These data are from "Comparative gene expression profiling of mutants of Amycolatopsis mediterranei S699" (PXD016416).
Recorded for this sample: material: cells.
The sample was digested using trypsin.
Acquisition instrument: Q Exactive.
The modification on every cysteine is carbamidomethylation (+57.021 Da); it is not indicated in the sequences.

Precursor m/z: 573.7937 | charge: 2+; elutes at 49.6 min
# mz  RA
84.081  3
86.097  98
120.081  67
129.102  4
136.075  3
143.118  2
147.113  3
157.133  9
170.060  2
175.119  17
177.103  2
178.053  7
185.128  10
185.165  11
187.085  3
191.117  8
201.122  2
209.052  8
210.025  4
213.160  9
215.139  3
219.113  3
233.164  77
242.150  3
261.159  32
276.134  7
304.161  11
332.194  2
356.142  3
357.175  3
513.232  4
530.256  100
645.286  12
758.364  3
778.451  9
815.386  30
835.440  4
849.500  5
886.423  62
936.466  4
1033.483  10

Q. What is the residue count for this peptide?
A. The peptide is 10 residues long.

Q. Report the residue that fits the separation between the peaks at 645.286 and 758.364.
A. With a residue mass of 113.084, leucine or isoleucine (L/I) matches the gap of 113.078.

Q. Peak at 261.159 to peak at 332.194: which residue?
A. The gap is 71.035, which matches alanine (A), residue mass 71.037.

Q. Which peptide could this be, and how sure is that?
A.
1) LFAGLDPEER (confidence 0.99)

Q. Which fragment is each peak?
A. Imm-L/I (86.097); Imm-F (120.081); y1 (175.119); internal FA-28 (191.117); internal FA (219.113); a2 (233.164); internal AGL (242.150); b2 (261.159); internal FAG (276.134); y2 (304.161); b3 (332.194); internal PEE (356.142); internal AGLD (357.175); y4-17 (513.232); y4 (530.256); y5 (645.286); y6 (758.364); y7 (815.386); y8 (886.423); y9 (1033.483)

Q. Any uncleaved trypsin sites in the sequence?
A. None present.

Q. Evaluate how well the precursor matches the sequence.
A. Since the calculated m/z is 573.7931, the error works out to +1.0 ppm.

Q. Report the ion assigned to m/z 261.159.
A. Ion: b2. m/z: 261.159. Corresponds to the first 2 residues (LF), charge 1+.